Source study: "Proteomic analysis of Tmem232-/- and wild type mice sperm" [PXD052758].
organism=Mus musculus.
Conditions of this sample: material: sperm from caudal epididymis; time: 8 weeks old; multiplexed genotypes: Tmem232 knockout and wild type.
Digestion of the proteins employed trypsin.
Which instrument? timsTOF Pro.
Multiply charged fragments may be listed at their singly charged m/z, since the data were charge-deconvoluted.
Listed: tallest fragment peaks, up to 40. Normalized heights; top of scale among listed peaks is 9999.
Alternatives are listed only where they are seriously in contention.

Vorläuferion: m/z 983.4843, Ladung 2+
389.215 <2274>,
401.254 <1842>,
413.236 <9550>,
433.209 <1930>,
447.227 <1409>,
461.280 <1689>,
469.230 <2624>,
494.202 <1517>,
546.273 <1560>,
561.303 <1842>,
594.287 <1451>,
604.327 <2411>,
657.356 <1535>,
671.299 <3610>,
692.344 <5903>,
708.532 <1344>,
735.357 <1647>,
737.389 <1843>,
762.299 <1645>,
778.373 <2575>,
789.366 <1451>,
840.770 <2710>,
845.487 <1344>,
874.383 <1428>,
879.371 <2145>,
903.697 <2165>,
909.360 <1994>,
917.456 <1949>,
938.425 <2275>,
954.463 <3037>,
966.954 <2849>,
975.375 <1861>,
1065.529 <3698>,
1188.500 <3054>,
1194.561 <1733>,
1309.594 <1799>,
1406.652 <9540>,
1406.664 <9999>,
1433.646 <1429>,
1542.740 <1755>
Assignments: 1406.664 (y12), 413.236 (b4), 1065.529 (y9), 1309.594 (y11), 1194.561 (y10), 657.356 (b6)
Proposed peptide: AILDFPDELNFSTC[+57.0215]PVK 90%
Calculated mass: 1964.9554 Da | Precursor error: -0.7 ppm | Share of listed intensity explained: 26% | Backbone bonds with an ion: 5 of 16 | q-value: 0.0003 | Protein: Hydrocephalus-inducing protein (Hydin, Q80W93) | Protein positions: 244-260 | Protein's organism: Mus musculus | Stretches of unproven order: A1-D4, L9-K17